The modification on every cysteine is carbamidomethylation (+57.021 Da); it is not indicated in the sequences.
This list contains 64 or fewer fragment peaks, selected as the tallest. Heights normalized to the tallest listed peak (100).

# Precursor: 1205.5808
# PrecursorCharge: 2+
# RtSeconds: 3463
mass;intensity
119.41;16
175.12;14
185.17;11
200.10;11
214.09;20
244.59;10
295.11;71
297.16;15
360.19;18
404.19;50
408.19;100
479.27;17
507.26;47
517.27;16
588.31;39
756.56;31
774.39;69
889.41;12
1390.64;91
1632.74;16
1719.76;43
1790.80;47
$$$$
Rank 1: FM(ox)LVLASNQPEQFDWAINDR
Estimated probability: 0.99
PTMs: oxidation on M2 | Chemical formula: C108H160N28O33S | Calculated mass: 2409.1423 Da | Precursor mass error: +2.0 ppm | Bonds covered: 13 of 19 | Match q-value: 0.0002 | Residues the ladder does not order: F1-M2, N8-Q9, P10-F13, N18-D19
Fragment annotation:
m/z 175.12: y1
m/z 404.19: y3
m/z 517.27: y4
m/z 588.31: y5
m/z 774.39: y6
m/z 889.41: y7
m/z 1390.64: y11
m/z 1632.74: y13
m/z 1719.76: y14
m/z 1790.80: y15
m/z 295.11: b2
m/z 408.19: b3
m/z 507.26: b4
m/z 479.27: a4
m/z 360.19: int(M(ox)LV)

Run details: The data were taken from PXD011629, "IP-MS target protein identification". The sample was digested using trypsin. How were the ions fragmented? By HCD.